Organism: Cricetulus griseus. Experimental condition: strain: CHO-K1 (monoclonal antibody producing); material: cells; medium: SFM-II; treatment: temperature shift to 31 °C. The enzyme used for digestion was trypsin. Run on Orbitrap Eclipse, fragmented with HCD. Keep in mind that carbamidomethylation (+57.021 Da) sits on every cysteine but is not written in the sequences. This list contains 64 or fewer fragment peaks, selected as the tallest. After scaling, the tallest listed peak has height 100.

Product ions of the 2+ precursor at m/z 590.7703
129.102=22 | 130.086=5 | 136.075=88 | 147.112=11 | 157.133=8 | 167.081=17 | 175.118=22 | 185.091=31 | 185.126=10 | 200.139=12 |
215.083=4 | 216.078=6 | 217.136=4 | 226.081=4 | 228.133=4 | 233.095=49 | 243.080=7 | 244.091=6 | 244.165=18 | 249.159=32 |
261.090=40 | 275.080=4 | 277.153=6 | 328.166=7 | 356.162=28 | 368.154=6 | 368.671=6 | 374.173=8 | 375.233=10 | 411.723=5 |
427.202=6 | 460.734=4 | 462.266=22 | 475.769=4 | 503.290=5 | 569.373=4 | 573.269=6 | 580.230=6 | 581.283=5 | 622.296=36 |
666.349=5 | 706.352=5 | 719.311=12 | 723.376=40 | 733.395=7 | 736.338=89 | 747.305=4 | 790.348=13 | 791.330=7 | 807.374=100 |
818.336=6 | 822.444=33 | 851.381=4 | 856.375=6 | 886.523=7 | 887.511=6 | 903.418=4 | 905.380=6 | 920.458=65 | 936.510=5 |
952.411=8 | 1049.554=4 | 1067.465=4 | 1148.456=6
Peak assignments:
y1 +R 175.118
y3 +SL 375.233
y4 +S 462.266
y5 +C 622.296
y6 +N 736.338
y6++ 368.671
y7 +A 807.374
y8 +L 920.458
y8++ 460.734
b2 +EM 261.090
b3 +L 374.173
y6-NH3 719.311
y7-NH3 790.348
b2-H2O 243.080
b3-H2O 356.162
b4-H2O 427.202
a2 233.095
int LA-CO 157.133
int LA 185.126
int NC 275.080
Candidate peptides:
1. EMLANCSSLR	0.99
Formula: C46H81N15O17S2
Calculated mass: 1179.5376 Da
Backbone bonds with an ion: 7 of 9
Neutral mass: 1179.526 Da
Residues whose order the peaks leave open: E1-M2, S8-L9
Probably co-isolated: YLTEHPDPNNENIVGYNNKK/4 at m/z 590.54, with y1 147.112, b2 277.153, y4 503.290, y6 723.376, y7 822.444, b7 856.375